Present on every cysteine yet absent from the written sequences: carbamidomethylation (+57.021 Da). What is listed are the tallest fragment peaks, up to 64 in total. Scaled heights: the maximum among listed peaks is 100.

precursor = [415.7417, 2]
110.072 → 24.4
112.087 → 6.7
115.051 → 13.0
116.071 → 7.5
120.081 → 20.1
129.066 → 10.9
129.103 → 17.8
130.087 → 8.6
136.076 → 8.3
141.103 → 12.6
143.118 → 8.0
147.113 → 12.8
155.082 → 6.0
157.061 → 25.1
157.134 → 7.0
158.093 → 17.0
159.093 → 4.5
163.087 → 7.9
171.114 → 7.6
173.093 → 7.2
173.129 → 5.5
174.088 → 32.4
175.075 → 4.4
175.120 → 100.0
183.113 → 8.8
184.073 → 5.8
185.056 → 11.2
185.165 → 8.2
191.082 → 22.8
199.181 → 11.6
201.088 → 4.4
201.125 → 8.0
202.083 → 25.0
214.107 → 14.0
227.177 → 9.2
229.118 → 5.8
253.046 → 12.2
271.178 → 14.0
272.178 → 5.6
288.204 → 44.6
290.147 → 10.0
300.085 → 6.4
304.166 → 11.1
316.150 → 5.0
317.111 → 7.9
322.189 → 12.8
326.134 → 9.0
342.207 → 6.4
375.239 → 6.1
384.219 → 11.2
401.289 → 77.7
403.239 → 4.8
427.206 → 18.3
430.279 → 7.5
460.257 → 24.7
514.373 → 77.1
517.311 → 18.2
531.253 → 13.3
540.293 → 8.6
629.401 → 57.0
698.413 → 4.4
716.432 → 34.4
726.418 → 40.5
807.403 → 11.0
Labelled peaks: 175.12 (y1), 401.29 (y3), 514.37 (y4), 629.40 (y5), 288.20 (y2), 716.43 (y6), 174.09 (a2), 202.08 (b2), 158.09 (y1-NH3), 271.18 (y2-NH3), 199.18 (internal IL-CO), 185.06 (b2-NH3), 227.18 (internal IL), 201.13 (internal DI-CO), 317.11 (b3), 112.09 (imm R-NH3), 300.09 (b3-NH3), 184.07 (b2-H2O), 229.12 (internal DI), 316.15 (internal SDI)
Best match: NSDILIR
Conf.: near certain, 99%
Modified residues: none; Chemical formula: C35H63N11O12; Calculated mass: 829.4658 Da; Error: +3.7 ppm; Intensity explained: 52%; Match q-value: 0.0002; Stretches of unproven order: none

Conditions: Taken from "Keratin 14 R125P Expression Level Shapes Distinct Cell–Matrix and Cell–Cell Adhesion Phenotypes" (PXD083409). Sample species: Homo sapiens. Conditions of this sample: material: integrin adhesion complexes from keratinocytes; time: 72 h culture; extract: DTBP-crosslinked integrin adhesion complex isolation, in-gel trypsin digestion. For digestion, trypsin was used. Source instrument: Q Exactive HF.